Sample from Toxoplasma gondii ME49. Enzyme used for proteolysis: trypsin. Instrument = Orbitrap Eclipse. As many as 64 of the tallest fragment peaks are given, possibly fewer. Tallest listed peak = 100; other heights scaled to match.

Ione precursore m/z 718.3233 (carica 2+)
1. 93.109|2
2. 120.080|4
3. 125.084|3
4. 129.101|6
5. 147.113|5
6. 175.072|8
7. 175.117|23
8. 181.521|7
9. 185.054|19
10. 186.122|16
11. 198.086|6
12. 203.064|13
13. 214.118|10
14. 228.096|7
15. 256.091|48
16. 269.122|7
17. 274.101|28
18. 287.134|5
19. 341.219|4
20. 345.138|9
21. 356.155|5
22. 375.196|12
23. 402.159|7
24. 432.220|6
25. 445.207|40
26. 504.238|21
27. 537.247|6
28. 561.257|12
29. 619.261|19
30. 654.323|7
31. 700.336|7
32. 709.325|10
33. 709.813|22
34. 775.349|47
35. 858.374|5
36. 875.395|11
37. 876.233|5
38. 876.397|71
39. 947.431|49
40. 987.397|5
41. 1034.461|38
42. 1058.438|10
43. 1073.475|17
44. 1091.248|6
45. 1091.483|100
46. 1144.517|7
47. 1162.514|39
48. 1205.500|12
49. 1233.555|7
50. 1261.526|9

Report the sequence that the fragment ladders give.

The precursor ion at m/z 718.3233 carries charge 2+, so its neutral mass is 1434.632 Da.

y ladder, starting at 19.018 for water plus a proton, read from the C-terminus:
y1 175.117: +156.099 = R
y3 375.196: +200.079 = a gap consistent with A + E
y4 504.238: +129.042 = E
y5 619.261: +115.023 = D
y? 775.349: +156.088 = a gap consistent with R, or G + V
y? 876.397: +101.048 = T
y? 947.431: +71.034 = A
y? 1034.461: +87.030 = S
y? 1091.483: +57.022 = G
y? 1162.514: +71.031 = A
y? 1233.555: +71.041 = A
Gap between the last y ion and the whole peptide (MH+): 202.08 = a gap consistent with A + M, or T + T

b series (read from the N-terminus; start 1.007, a proton):
b2 203.064: +202.057 = a gap consistent with D + S
b3 274.101: +71.037 = A
b4 345.138: +71.037 = A
b5 402.159: +57.021 = G
b? 1261.526: +859.367 = unidentified residues
Last b ion to whole peptide (MH+, less water): 156.10 = R

Together the steps give (202.057 Da)AAGSAT(156.088 Da)DE(200.079 Da)R, with each open stretch written as its mass.

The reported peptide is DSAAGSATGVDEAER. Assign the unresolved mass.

DS accounts for the 202.057 gap (calc. 202.059).
GV accounts for the 156.088 gap (calc. 156.090).
AE accounts for the 200.079 gap (calc. 200.080).
The whole peptide comes to 1434.622 Da, against 1434.632 measured.

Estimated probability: 90%
Interpreted peaks:
a2: 175.072
y1: 175.117
b2-H2O: 185.054
b2: 203.064
b3-H2O: 256.091
b3: 274.101
y2-NH3: 287.134
b4: 345.138
y3: 375.196
b5: 402.159
y4: 504.238
y11-H2O^2+: 537.247
y5: 619.261
y7: 775.349
y8-H2O: 858.374
y8: 876.397
y9: 947.431
y10: 1034.461
y11-H2O: 1073.475
y11: 1091.483
y12-H2O: 1144.517
y12: 1162.514
y13: 1233.555
b14: 1261.526